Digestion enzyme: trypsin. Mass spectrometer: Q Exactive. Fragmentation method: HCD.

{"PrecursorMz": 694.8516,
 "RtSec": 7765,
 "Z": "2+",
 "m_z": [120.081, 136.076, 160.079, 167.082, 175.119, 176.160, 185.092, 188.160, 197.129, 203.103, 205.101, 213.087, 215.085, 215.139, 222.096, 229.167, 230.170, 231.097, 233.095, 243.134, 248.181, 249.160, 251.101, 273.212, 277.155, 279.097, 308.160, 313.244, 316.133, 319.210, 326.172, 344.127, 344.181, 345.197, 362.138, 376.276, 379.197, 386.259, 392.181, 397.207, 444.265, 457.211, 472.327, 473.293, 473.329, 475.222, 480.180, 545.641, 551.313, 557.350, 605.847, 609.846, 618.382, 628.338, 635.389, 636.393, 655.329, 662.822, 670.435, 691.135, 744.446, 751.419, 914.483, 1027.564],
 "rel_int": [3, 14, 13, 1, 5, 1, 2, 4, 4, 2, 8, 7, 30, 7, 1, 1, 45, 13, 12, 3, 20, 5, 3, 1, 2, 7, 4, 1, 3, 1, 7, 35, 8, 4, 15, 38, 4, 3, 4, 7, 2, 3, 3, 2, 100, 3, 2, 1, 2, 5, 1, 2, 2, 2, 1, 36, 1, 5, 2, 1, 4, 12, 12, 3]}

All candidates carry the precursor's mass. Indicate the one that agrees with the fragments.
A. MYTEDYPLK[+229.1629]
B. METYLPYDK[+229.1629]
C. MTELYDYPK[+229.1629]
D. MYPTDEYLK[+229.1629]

C.

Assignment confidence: very strong
Fragment assignments: 136.076 (immonium Y), 203.103 (internal TE-CO), 205.101 (a2), 213.087 (internal TE-H2O), 215.085 (b2-H2O), 215.139 (internal EL-CO), 230.170 (intact tag), 231.097 (internal TE), 233.095 (b2), 243.134 (internal EL), 249.160 (internal LY-CO), 251.101 (internal YD-CO), 277.155 (internal LY), 279.097 (internal YD), 326.172 (internal TEL-H2O), 344.127 (b3-H2O), 344.181 (internal TEL), 362.138 (b3), 376.276 (y1), 392.181 (internal LYD), 457.211 (b4-H2O), 473.329 (y2), 475.222 (b4), 618.382 (y3-H2O), 636.393 (y3), 751.419 (y4), 914.483 (y5), 1027.564 (y6)